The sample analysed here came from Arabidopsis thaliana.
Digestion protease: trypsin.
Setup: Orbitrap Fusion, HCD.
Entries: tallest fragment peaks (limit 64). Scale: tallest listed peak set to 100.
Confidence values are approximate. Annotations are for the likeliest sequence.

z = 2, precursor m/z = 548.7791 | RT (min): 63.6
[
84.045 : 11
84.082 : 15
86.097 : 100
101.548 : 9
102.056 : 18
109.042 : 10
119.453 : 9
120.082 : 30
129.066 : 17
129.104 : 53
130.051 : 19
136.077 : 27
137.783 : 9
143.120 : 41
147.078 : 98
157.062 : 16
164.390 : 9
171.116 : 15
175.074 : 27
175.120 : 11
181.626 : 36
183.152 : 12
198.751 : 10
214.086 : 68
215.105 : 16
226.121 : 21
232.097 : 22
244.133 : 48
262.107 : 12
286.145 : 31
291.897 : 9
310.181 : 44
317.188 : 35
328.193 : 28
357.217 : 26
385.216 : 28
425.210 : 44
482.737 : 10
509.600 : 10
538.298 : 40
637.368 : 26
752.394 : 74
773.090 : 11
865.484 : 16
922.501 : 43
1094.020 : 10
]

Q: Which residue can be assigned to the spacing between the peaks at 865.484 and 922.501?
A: Gap: 57.017 | Match: glycine (G) | Residue mass: 57.021

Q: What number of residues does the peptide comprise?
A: 10 amino acid residues.

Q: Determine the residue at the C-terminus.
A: Y, tyrosine.

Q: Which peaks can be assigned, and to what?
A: [(310.181, "y2"), (425.210, "y3"), (538.298, "y4"), (637.368, "y5"), (752.394, "y6"), (865.484, "y7"), (922.501, "y8"), (175.074, "b2"), (232.097, "b3"), (157.062, "b2-H2O"), (214.086, "b3-H2O"), (147.078, "a2"), (143.120, "int(GI-CO)"), (171.116, "int(GI)"), (215.105, "int(DV)"), (244.133, "int(DK)"), (286.145, "int(GID)"), (328.193, "int(IDV)"), (357.217, "int(IDK)"), (385.216, "int(GIDV)"), (84.082, "immonium K-NH3"), (86.097, "immonium L/I"), (136.077, "immonium Y")]

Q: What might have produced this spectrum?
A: {"SSGIDVIDKY": 0.99}